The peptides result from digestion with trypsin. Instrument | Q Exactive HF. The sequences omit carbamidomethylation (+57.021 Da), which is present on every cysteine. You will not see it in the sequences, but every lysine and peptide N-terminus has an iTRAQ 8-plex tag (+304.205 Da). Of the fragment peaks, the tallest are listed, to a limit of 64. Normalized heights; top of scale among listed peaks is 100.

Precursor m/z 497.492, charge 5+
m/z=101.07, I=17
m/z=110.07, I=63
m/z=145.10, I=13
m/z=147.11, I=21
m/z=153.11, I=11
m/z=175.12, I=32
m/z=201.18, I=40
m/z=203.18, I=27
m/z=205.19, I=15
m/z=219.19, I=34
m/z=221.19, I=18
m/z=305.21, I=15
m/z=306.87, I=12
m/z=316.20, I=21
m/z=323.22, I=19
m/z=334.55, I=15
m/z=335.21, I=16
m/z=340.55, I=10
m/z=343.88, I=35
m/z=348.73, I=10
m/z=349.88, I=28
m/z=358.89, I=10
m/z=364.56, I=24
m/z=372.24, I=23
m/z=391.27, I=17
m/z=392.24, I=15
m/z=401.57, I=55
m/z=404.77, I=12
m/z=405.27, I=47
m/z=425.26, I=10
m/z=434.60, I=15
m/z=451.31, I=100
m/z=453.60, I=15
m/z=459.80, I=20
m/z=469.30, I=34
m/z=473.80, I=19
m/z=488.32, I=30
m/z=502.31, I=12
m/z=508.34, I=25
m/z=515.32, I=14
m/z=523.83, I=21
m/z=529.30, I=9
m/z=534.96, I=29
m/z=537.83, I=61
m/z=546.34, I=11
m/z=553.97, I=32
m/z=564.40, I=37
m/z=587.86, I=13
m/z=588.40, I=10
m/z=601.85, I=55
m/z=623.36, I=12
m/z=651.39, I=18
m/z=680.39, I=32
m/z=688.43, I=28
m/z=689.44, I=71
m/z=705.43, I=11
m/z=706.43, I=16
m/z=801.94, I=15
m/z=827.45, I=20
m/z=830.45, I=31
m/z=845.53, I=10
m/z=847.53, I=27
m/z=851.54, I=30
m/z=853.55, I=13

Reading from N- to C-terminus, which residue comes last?
It is lysine (K).

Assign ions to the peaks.
y_1 +K 451.31 | y_2 +L 564.40 | b_2++ +KA 404.77 | b_3++ +E 469.30 | b_4++ +H 537.83 | b_4+++ 358.89 | b_5++ +Q 601.85 | b_5+++ 401.57 | b_6++ +V 651.39 | b_6+++ 434.60 | b_7+++ +G 453.60 | b_9++ +ED 801.94 | b_9+++ 534.96 | b_10++ +G 830.45 | b_10+++ 553.97 | immonium Q 101.07 | immonium H 110.07 | cleaved tag 305.21

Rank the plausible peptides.
1. KAEHQVGEDGFLLK, near certain, 99%